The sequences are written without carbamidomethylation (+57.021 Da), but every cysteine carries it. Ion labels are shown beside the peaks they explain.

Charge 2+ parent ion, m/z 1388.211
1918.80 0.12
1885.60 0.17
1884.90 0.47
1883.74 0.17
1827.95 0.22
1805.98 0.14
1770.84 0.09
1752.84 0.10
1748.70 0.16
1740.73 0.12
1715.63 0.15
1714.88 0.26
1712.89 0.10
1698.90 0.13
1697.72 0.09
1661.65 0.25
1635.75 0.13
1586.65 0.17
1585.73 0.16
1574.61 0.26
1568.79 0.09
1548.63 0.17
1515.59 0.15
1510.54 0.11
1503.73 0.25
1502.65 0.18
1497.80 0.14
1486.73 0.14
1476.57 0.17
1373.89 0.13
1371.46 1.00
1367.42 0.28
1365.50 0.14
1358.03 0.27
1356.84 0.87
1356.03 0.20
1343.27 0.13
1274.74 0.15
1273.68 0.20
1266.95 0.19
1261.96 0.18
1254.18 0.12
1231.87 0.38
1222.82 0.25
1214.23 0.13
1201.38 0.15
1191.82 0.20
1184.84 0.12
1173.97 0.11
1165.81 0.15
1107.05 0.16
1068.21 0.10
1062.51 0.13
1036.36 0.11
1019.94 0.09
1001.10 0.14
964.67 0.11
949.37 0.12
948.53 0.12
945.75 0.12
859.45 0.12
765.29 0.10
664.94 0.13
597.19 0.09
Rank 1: unknown

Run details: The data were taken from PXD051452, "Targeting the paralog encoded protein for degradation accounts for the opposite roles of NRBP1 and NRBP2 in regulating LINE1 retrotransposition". Sample species: Homo sapiens. Experimental condition: strain: MCF-7; material: cells; extract: immunoprecipitate, in-gel trypsin digest. enzyme=trypsin. MS2 resolution: low (0.5 m/z tolerance).